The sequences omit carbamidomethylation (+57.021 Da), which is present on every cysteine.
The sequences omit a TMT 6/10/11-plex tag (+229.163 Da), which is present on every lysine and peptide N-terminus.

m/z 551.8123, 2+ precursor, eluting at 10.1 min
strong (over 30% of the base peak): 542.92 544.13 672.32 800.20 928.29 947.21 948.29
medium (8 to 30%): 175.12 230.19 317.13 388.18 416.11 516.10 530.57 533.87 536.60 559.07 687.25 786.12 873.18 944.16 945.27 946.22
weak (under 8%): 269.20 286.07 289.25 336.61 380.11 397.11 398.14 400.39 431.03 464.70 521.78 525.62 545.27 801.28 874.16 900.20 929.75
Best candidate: SVQQQQR - almost certain
Modifications: only the fixed ones
Chemical formula: C42[13C]4H80N15[15N]O15
Error: +0.6 ppm
Matched intensity: 52%
Bonds covered: 6 of 6
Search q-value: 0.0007
Protein: APC membrane recruitment protein 3 (Amer3, Q6NS69)
Species: Mus musculus
Measured neutral mass: 1101.610 Da
Residues whose order the peaks leave open: none
What each peak is: p-H2O²⁺ at 542.92; b6 at 928.29; b4 at 672.32; b5 at 800.20; b2 at 416.11; y6 at 786.12; y5 at 687.25; b1 at 317.13; y1 at 175.12; y4 at 559.07; a2 at 388.18; a3 at 516.10; y2-NH3 at 286.07; b5+i at 801.28; b2-H2O at 398.14; y3 at 431.03

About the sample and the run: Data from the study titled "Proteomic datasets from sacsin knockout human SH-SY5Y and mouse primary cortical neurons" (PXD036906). The material is from Mus musculus. Proteins were cut into peptides with trypsin. Fragmentation type: CID. MS2 resolution: low (0.5 m/z tolerance).